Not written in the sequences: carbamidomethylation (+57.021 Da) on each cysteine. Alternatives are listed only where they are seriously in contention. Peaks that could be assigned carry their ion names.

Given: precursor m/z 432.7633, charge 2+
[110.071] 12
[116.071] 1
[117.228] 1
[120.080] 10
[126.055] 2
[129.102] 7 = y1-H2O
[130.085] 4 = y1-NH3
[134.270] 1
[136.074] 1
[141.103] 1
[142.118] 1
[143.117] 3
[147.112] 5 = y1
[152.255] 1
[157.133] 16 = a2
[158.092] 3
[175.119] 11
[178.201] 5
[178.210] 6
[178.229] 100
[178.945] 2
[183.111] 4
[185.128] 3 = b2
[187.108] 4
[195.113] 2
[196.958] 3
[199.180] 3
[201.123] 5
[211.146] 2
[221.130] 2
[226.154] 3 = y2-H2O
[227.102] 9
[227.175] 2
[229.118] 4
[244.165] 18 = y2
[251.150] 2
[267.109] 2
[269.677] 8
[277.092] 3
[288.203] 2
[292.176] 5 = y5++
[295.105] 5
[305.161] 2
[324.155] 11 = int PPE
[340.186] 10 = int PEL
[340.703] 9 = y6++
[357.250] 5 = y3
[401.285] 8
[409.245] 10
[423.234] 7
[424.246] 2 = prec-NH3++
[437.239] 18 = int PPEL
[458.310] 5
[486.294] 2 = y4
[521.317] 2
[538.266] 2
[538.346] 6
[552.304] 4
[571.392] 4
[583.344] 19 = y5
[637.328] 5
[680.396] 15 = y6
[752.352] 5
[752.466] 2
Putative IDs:
- LAPPELPK 0.99
Mods: none
Measured neutral mass: 863.512 Da

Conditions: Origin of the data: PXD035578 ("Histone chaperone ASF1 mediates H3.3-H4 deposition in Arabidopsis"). The sample originates from Arabidopsis thaliana. Recorded for this sample: strain: Col-0; method: IP-MS, 140 min gradient, Orbitrap. Enzyme used for proteolysis: trypsin. Peptide fragmentation: HCD.